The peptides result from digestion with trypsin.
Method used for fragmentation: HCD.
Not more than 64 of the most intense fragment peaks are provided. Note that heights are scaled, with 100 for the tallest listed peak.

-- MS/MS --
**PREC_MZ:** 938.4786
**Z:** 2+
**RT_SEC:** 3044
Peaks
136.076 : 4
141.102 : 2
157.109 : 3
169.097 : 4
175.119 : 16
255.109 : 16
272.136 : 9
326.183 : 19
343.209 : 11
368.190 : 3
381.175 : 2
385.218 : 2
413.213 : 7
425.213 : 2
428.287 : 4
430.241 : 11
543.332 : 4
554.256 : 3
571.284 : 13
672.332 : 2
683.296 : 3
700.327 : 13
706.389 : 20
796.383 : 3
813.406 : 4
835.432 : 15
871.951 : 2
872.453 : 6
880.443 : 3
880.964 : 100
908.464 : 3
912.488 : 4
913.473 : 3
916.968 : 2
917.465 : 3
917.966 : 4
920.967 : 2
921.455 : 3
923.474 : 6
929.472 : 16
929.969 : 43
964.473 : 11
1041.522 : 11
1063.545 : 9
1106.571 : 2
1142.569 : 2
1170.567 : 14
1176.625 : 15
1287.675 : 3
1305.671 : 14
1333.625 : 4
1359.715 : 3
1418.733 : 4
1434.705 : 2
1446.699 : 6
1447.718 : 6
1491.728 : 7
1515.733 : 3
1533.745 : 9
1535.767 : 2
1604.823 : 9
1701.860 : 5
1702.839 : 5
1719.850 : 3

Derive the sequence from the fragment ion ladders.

Precursor at m/z 938.4786 and 2+, hence neutral mass 1874.943 Da.

y-ion series, C-terminus onward, starting at 19.018 (water plus a proton):
y1 175.119: +156.101 = R
y3 343.209: +168.090 = a gap (could be A + P, in either order)
y4 430.241: +87.032 = S
y5 543.332: +113.091 = L/I
y6 706.389: +163.057 = Y
y7 835.432: +129.043 = E
y8 964.473: +129.041 = E
y9 1063.545: +99.072 = V
y10 1176.625: +113.080 = L/I
y11 1305.671: +129.046 = a mass that would fit E
y12 1434.705: +129.034 = E
y13 1491.728: +57.023 = G
y14 1604.823: +113.095 = L/I
Going from the last y ion to the whole peptide (MH+): 271.13 = a gap (could be D + R, in either order)

b series | from N-terminus | start H+ (1.007):
b2 272.136: +271.129 = a gap (could be D + R, in either order)
b3 385.218: +113.082 = L/I
b(n) 571.284: +186.066 = a gap (could be W, or A + D, or E + G, in either order)
b(n) 700.327: +129.043 = a mass that would fit E
b(n) 813.406: +113.079 = L/I
b(n) 912.488: +99.082 = V
b(n) 1041.522: +129.034 = E
b(n) 1170.567: +129.045 = E
b(n) 1333.625: +163.058 = Y
b(n) 1446.699: +113.074 = L/I
b(n) 1533.745: +87.046 = S
(MH+ - H2O) less the final b ion: 324.19 = a stretch that the mass alone does not identify

So far the sequence reads [271.129]LGE[129.043]LVEEYLS[168.090]R, with masses in place of the unread parts. Any L could be I.

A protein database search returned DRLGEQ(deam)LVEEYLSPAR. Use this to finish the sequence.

- DR: calculated 271.128, observed 271.129
- Q(deam): calculated 129.043, observed 129.043
- PA: calculated 168.090, observed 168.090
Peptide mass: 1874.937 Da (calculated).

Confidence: 0.99
Labelled peaks: y1+ (175.119) | y3+ (343.209) | y4+ (430.241) | y5+ (543.332) | y6+ (706.389) | y7+ (835.432) | y8+ (964.473) | y9+ (1063.545) | y10+ (1176.625) | y11+ (1305.671) | y12+ (1434.705) | y13+ (1491.728) | y14+ (1604.823) | y15++ (880.964) | b2+ (272.136) | b3+ (385.218) | b5+ (571.284) | b6+ (700.327) | b7+ (813.406) | b8+ (912.488) | b9+ (1041.522) | b10+ (1170.567) | b11+ (1333.625) | b12+ (1446.699) | b13+ (1533.745) | y1-H2O+ (157.109) | y3-NH3+ (326.183) | y4-NH3+ (413.213) | y15-H2O++ (871.951) | y15-NH3++ (872.453) | b2-NH3+ (255.109) | b3-NH3+ (368.190) | b4-NH3+ (425.213) | b5-NH3+ (554.256) | b6-NH3+ (683.296) | b7-NH3+ (796.383) | b13-H2O+ (1515.733) | a6+ (672.332) | a10+ (1142.569) | p-H2O++ (929.472) | p-NH3++ (929.969) | int(PA-CO) (141.102) | int(PA) (169.097) | immonium Y (136.076)